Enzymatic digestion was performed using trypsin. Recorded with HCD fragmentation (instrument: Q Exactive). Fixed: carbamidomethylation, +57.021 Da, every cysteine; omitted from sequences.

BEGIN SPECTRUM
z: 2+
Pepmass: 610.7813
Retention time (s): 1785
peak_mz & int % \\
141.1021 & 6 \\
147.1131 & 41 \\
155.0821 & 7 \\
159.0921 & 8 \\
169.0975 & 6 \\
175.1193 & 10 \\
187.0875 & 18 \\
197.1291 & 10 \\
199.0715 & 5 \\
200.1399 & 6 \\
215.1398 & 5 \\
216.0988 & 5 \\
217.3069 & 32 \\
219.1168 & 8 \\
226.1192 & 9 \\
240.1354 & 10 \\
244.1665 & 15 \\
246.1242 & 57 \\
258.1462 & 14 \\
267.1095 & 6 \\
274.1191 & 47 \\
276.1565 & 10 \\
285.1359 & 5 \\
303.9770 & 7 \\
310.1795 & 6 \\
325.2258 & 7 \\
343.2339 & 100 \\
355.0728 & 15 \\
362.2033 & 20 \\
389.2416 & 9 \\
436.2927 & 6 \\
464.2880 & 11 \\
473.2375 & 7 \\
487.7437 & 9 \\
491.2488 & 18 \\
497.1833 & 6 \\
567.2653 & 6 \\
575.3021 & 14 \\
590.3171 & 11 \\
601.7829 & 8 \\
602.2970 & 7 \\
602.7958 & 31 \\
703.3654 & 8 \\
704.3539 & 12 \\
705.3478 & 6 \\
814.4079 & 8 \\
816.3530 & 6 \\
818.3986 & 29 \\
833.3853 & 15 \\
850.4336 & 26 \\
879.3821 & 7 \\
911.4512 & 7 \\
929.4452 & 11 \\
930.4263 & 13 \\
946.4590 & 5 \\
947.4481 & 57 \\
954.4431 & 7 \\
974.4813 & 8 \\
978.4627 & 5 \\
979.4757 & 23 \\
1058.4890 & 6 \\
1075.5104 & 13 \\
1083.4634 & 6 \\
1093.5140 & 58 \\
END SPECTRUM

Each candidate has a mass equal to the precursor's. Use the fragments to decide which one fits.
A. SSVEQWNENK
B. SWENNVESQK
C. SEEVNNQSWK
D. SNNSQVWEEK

Answer B: SWENNVESQK.

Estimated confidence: 99%
Identified fragments: 246.1242 a2, 947.4481 y8, 274.1191 b2, 147.1131 y1, 818.3986 y7, 362.2033 y3, 491.2488 y4, 258.1462 y2-NH3, 930.4263 y8-NH3, 704.3539 y6, 590.3171 y5, 929.4452 y8-H2O, 159.0921 imm W, 601.7829 precursor-H2O++, 473.2375 y4-H2O, 567.2653 y9++
Apparently also in the isolation window: KNEFQGELEK/2 at m/z 611.31, with 276.1565 y2, 389.2416 y3, 575.3021 y5, 703.3654 y6, 833.3853 b7, 850.4336 y7, 946.4590 b8, 979.4757 y8, 1075.5104 b9, 1093.5140 y9